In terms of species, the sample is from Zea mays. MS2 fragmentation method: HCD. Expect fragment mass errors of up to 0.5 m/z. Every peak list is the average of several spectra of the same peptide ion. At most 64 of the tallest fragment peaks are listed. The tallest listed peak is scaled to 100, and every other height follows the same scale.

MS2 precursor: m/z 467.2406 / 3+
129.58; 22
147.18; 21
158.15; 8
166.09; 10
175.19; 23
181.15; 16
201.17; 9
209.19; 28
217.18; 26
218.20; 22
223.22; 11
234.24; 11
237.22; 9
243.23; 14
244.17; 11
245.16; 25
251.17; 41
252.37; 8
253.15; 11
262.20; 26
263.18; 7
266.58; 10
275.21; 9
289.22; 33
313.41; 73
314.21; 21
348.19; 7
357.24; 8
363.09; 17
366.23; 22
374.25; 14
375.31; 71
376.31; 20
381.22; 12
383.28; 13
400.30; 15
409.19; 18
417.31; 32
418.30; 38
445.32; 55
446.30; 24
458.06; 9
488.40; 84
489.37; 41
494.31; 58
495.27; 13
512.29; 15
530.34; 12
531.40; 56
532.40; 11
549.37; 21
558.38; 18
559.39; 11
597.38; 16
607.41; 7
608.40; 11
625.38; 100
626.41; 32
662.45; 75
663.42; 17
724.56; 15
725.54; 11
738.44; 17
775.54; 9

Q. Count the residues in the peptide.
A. 12 residues in total.

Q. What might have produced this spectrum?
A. IHDQMIMLEAAK
Reliability: near certain, 99%
Lower-ranked matches: -

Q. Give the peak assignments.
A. y1 at 147.18, y2-NH3 at 201.17, y2 at 218.20, a2 at 223.22, b2 at 251.17, y3 at 289.22, b5^2 at 313.41, b3-H2O at 348.19, b3 at 366.23, y4-H2O at 400.30, y4 at 418.30, b4 at 494.31, b4 iso1 at 495.27, y5 at 531.40, y5 iso1 at 532.40, a5 at 597.38, b5-H2O at 607.41, b5 at 625.38, b5 iso1 at 626.41, y6 at 662.45, y6 iso1 at 663.42, b6 at 738.44, y7 at 775.54

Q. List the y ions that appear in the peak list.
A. y1, y2, y3, y4, y5, y6 and y7.

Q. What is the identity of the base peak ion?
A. m/z 625.38 represents b5, namely the first 5 residues (IHDQM), charge 1+.

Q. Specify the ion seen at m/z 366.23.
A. Peak m/z 366.23 -> b3: the first 3 residues (IHD), charge 1+.